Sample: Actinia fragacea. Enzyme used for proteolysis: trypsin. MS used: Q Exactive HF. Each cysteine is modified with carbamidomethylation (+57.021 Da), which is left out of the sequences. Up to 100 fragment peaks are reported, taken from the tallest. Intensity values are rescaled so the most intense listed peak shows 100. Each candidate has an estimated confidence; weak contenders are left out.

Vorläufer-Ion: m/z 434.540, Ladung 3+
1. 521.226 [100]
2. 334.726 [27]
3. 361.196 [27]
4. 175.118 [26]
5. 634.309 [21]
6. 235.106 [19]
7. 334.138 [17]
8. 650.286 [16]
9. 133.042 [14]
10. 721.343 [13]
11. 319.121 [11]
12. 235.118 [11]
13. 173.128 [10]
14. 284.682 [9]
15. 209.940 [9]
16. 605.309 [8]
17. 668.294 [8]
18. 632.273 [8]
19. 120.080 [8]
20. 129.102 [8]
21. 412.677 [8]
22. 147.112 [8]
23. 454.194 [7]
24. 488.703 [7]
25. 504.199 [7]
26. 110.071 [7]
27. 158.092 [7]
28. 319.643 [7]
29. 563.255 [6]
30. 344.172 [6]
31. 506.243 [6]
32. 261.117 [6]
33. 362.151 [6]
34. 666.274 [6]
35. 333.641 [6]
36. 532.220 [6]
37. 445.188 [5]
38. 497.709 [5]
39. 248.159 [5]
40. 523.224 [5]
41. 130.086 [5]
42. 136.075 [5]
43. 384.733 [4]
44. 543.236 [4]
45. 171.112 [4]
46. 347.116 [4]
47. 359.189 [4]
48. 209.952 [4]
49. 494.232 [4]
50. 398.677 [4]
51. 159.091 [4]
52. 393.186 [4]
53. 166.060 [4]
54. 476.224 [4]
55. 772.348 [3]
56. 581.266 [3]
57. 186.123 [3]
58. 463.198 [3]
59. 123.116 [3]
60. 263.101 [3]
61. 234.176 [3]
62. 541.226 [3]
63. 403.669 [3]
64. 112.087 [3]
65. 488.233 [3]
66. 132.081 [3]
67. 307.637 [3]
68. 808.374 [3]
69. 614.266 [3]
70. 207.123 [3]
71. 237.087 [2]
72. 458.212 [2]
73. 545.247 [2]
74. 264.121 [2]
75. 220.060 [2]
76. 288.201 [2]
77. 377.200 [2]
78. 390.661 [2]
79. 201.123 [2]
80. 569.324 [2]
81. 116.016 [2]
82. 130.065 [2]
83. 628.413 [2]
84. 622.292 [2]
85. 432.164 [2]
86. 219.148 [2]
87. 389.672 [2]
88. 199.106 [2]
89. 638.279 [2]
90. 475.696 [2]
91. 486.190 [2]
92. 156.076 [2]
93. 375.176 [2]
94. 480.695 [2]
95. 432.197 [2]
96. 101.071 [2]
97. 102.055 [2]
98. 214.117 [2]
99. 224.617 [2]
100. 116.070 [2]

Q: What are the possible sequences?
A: PHGTTSSICWR
Posterior probability: 99%

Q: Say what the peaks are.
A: 521.226 y3 | 361.196 y2 | 175.118 y1 | 634.309 y4 | 650.286 b7-18 | 133.042 imm(C(cam)) | 721.343 y5 | 319.121 internal CW-28 | 235.118 b2 | 173.128 internal SI-28 | 668.294 b7 | 504.199 y3-17 | 110.071 imm(H) | 158.092 y1-17 | 563.255 b6-18 | 344.172 y2-17 | 261.117 y3(2+) | 347.116 internal CW | 494.232 b5 | 159.091 imm(W) | 393.186 b4 | 476.224 b5-18 | 581.266 b6 | 112.087 imm(R-17) | 808.374 y6 | 207.123 a2 | 201.123 internal SI | 375.176 b4-18